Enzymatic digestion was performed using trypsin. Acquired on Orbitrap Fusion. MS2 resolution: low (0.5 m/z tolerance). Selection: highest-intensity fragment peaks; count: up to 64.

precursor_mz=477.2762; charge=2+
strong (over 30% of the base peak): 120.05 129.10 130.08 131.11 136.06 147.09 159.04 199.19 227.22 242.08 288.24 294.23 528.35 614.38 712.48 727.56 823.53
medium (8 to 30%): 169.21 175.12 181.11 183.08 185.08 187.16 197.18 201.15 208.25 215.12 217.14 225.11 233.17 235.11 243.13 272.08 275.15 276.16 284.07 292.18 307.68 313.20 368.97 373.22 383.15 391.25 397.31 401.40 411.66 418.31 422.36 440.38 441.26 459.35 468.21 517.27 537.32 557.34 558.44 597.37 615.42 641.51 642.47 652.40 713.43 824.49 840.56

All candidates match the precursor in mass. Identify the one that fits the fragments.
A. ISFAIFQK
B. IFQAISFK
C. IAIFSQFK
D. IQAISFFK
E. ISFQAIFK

Candidate D, IQAISFFK.

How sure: confident, 99%
Interpreted peaks: immonium F 120.05, y1-H2O 129.10, y1 147.09, b2-NH3 225.11, b2 242.08, y2 294.23, b3 313.20, y3 441.26, precursor-H2O++ 468.21, y4 528.35, y5 641.51, y6 712.48, y6 isotope 713.43, y7 840.56